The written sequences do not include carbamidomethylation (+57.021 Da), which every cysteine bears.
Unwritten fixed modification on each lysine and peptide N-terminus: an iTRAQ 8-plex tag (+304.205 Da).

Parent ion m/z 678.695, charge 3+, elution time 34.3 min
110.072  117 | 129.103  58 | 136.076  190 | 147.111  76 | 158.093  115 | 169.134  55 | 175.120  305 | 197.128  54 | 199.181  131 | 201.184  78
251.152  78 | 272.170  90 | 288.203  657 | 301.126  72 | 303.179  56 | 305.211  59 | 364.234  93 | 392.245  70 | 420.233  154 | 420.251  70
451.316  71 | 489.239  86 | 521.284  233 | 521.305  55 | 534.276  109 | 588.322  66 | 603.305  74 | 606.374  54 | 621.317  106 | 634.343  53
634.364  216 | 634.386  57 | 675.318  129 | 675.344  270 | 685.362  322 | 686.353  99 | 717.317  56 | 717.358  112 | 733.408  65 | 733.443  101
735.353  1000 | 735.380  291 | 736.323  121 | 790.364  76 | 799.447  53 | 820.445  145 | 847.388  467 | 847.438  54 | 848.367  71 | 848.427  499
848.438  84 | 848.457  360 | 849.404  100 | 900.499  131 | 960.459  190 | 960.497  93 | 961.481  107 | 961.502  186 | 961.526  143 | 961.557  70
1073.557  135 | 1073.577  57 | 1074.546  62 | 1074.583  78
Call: DNSNIILLGDSQGDIR (very high)
Modified residues: only the fixed ones | Molecular formula: C78[13C]7H144N25[15N]O31 | Intensity explained: 45% | Bonds covered: 12 of 15 | Protein: 5'-nucleotidase (NT5C3A, A0ABI7WGX9) | Protein positions: 263-278 | Precursor neutral mass: 2033.063 Da
Interpreted peaks: y1 at 175.120; y2 at 288.203; y6 at 675.344; y7 at 790.364; y8 at 847.388; y9 at 960.459; y10 at 1073.557; b1 at 420.233; b2 at 534.276; b3 at 621.317; b4 at 735.353; b5 at 848.438; b6 at 961.526; y1-17 at 158.093; b3-18 at 603.305; b4-18 at 717.358; a1 at 392.245; a5 at 820.445; whole tag at 305.211

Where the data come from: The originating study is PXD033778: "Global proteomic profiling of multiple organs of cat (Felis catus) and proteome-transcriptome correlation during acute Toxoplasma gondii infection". Species: Felis catus. Experimental condition: time: 7 days post-infection. Digest: trypsin. The experiment used TripleTOF 5600 as its mass spectrometer.